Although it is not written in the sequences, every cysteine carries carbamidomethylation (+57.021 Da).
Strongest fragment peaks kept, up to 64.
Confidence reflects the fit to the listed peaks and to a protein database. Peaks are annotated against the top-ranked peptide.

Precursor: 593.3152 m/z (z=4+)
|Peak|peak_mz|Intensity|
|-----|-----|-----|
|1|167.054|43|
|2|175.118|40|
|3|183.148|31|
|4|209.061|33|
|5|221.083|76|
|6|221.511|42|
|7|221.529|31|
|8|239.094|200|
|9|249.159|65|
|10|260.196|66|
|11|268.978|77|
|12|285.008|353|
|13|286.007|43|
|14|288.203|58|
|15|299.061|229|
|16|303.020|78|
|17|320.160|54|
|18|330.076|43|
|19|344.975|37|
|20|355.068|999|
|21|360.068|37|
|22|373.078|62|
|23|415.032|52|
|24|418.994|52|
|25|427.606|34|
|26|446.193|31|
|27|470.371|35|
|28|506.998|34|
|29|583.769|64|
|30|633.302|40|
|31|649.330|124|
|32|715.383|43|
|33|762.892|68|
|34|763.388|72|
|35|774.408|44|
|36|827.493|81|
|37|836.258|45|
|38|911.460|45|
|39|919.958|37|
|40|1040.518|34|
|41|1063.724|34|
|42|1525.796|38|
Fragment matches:
m/z 260.196: y(2)
m/z 774.408: y(6)
m/z 911.460: y(7)
m/z 1040.518: y(8)
m/z 649.330: y(11)²⁺
m/z 762.892: y(14)²⁺
m/z 919.958: y(18)²⁺
m/z 715.383: b(8)-H2O
m/z 763.388: y(14)²⁺ M+1
Ranking:
1) VGVYIGSGIGGLGSIEHYHDVLK - probable
Monoisotopic mass: 2369.2379 Da
Precursor mass error: -2.6 ppm
Backbone bonds with an ion: 7 of 22
Protein's organism: Nitrospira moscoviensis
Stretches of unproven order: V1-I5, G6-I9, G10-L12, G13-I15, Y18-V21, L22-K23

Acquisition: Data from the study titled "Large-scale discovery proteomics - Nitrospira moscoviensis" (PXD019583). The sample was sourced from Nitrospira moscoviensis. Experimental condition: run type: fraction series; strain: M-1; genome: NZ_CP011801.1; material: cells; medium: NOB mineral salts medium with nitrite; setting: membrane bioreactor, steady state; extract: soluble protein fraction, high pH reversed-phase fractionated; fraction: high pH fraction 7. The digesting enzyme was trypsin. The mass spectrometer used for acquisition was Q Exactive.